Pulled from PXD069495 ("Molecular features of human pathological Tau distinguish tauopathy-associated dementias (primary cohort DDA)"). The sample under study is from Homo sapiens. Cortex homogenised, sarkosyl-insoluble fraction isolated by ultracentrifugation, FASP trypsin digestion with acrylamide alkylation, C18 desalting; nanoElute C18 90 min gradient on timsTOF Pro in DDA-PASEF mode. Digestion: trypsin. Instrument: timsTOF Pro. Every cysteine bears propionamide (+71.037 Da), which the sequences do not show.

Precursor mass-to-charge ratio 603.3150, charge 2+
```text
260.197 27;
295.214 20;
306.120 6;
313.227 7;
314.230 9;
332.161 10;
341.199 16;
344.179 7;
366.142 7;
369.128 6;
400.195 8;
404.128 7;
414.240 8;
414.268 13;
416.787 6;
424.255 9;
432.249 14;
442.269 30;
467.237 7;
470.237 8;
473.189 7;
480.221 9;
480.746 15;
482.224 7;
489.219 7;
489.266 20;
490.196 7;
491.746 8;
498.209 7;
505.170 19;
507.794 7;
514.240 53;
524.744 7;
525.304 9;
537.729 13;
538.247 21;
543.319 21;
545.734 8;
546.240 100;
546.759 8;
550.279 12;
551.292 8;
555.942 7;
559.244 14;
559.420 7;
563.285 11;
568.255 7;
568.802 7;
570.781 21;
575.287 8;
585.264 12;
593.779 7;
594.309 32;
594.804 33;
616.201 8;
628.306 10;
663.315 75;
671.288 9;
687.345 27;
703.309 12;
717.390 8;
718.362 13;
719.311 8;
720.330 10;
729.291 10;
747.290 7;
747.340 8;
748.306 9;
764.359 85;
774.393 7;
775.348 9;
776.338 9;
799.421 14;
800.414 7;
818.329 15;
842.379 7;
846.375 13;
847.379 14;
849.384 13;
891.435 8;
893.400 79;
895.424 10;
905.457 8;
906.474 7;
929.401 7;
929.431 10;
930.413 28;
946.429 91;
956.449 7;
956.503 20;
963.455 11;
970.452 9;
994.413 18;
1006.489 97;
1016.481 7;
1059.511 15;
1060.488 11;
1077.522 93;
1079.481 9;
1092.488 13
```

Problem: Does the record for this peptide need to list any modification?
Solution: No.

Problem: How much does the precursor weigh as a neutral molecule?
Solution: Evaluating 2 × (m/z − 1.00728) gives 1204.615 Da.

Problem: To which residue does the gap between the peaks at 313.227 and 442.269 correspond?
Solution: gap=129.042; residue=glutamate (E); residue mass=129.043

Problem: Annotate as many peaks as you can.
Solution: y2 260.197, b3-H2O 295.214, b3 313.227, y6²⁺ 332.161, y4-H2O 414.240, b4-H2O 424.255, y4 432.249, b4 442.269, y5 489.266, b5-H2O 525.304, b5 543.319, p-H2O²⁺ 594.309, p-NH3²⁺ 594.804, y6 663.315, y7-NH3 747.340, y7 764.359, b7 774.393, y8 893.400, b9-NH3 929.401, b9 946.429, y9 1006.489, b10 1059.511, y10-NH3 1060.488, y10 1077.522

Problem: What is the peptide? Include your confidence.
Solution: KALETCGGDLK
Chance of being right: 0.99

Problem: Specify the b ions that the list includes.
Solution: b3, b4, b5, b7, b9 and b10.

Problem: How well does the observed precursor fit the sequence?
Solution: m/z calculated: 603.3134. Resulting error: +2.7 ppm.